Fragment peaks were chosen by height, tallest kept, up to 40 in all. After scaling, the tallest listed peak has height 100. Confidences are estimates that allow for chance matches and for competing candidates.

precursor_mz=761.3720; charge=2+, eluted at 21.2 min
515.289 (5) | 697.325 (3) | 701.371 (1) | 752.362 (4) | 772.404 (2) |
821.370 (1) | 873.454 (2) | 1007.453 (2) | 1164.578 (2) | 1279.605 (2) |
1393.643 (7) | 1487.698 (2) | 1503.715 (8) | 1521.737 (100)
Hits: {"KNDGSFTAWPDRK": "very high, 99%"}
Calculated monoisotopic mass: 1520.7372 Da
Precursor error: -5.1 ppm
Cleavages seen: 7 of 12
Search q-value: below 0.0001
Residues whose order the peaks leave open: G4-F6, P10-K13
Peak identities:
precursor 1521.737
y12 1393.643
y4 515.289
precursor-H2O 2+ 752.362
y12 2+ 697.325
y11 1279.605
b9 1007.453
y10 1164.578
y6 772.404
y7 873.454
y5 701.371
b8 821.370

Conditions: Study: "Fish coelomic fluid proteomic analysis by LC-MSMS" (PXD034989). The digest was prepared with trypsin. The measurements were made on timsTOF Pro.